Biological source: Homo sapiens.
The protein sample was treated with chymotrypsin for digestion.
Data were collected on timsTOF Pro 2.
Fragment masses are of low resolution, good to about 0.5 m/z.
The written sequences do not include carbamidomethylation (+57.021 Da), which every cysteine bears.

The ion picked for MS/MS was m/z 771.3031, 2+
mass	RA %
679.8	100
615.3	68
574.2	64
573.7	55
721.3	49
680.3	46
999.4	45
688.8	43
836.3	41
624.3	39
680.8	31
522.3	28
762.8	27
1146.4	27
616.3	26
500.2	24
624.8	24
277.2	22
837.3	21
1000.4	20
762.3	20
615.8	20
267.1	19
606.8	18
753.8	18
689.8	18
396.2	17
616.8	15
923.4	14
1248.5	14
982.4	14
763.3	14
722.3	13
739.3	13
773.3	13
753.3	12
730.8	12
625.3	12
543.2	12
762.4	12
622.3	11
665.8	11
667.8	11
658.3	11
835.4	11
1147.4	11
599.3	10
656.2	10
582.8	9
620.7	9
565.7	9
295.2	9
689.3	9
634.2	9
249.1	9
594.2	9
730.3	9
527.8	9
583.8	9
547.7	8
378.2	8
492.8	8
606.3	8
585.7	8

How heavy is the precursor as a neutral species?
The m/z less the proton mass (1.00728), all multiplied by 2, is 1540.592 Da.

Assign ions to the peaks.
295.2 → y2
396.2 → y3
543.2 → y4
267.1 → b2
622.3 → b5
721.3 → b6
836.3 → b7
999.4 → b8
1146.4 → b9
573.7 → b9++
624.3 → b10++
688.8 → b11++
277.2 → y2-H2O
378.2 → y3-H2O
249.1 → b2-H2O
594.2 → a5
762.3 → prec-H2O++
722.3 → b6 iso1
837.3 → b7 iso1
1000.4 → b8 iso1
1147.4 → b9 iso1

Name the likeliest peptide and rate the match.
* EHPEEVDYM(+15.99)TEF (secure, 99%)

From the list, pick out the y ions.
y2, y3 and y4.

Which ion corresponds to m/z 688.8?
The ion b11++ accounts for m/z 688.8: the first 11 residues (EHPEEVDYMTE), charge 2+.